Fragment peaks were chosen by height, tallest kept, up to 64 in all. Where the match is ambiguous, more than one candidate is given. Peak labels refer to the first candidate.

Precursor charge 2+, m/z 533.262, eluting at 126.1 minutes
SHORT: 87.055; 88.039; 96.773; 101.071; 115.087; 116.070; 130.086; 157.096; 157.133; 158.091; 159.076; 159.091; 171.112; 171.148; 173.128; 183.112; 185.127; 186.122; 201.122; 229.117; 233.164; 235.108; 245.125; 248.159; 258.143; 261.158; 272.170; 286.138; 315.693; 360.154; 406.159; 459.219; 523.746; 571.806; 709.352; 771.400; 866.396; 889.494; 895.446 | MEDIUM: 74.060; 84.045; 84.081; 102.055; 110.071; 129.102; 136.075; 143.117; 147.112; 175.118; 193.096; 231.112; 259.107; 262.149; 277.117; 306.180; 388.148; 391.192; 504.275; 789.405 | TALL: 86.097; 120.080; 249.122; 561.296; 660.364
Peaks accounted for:
147.112 → y1
660.364 → y5
789.405 → y6
277.117 → b2
406.159 → b3
129.102 → y1-H2O
130.086 → y1-NH3
771.400 → y6-H2O
259.107 → b2-H2O
388.148 → b3-H2O
102.055 → a1
249.122 → a2
84.045 → Imm-E-H2O
84.081 → Imm-K-NH3
86.097 → Imm-L/I
87.055 → Imm-N
120.080 → Imm-F
First choice: EFER[Deamidated]EINK
Estimated confidence: fairly confident, 95%
Formula: C46H72N12O17; Matched intensity: 46%; Backbone bonds with an ion: 3 of 7; Residues whose order the peaks leave open: E1-F2, R4-N7

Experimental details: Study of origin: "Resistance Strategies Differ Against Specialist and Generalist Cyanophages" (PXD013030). Recorded for this sample: organism: Synechococcus; treatment: cyanophage infection. Enzyme: trypsin. Instrument: Q Exactive, HCD.